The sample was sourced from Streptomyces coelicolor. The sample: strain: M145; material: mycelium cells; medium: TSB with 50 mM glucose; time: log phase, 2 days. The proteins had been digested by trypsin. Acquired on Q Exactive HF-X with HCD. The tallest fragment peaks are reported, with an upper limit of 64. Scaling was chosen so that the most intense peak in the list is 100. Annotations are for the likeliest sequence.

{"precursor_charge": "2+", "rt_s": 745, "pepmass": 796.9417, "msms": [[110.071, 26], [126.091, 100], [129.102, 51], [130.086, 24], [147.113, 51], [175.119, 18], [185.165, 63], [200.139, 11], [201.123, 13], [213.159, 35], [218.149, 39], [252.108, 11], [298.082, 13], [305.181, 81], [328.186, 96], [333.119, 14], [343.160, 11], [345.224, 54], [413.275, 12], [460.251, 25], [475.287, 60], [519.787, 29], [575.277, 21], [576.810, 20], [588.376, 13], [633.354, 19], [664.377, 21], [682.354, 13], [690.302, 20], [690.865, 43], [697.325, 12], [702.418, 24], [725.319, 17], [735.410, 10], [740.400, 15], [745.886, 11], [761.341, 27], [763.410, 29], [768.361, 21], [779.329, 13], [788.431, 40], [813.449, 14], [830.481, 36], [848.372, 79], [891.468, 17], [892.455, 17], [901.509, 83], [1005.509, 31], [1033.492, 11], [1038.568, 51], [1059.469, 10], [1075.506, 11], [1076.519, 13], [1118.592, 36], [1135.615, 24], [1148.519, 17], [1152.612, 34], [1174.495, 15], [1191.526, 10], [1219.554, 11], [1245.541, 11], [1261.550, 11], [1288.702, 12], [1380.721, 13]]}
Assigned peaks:
mz,ion
147.11,y1 +K
218.15,y2 +A
305.18,y3 +S
475.29,y4 +K(ac)
588.38,y5 +I
702.42,y6 +N
901.51,y8 +AQ
1038.57,y9 +H
519.79,y9²⁺
1152.61,y10 +N
576.81,y10²⁺
633.35,y11²⁺ +L
1380.72,y12 +D
690.87,y12²⁺
740.40,y13²⁺ +V
213.16,b2 +LV
328.19,b3 +D
763.41,b7
891.47,b8 +Q
1005.51,b9 +N
1118.59,b10 +I
1288.70,b11 +K(ac)
129.10,y1-H2O
130.09,y1-NH3
200.14,y2-H2O
201.12,y2-NH3
813.45,y7-NH3
682.35,y12-NH3²⁺
185.17,a2
735.41,a7
788.43,precursor-NH3²⁺
252.11,int. NH
343.16,int. DLN
110.07,imm. H
126.09,imm. K(ac)-NH3
Ranked matches:
#1 LVDLNHAQNIK(ac)SAK (confidence 99%)
PTMs: acetylation on K11
Explained intensity: 68%
Backbone bonds with an ion: 13 of 13
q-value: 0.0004
From protein: DNA-directed RNA polymerase subunit beta' (rpoC, Q8CJT1)
Protein positions: 460-473
Precursor neutral mass: 1591.869 Da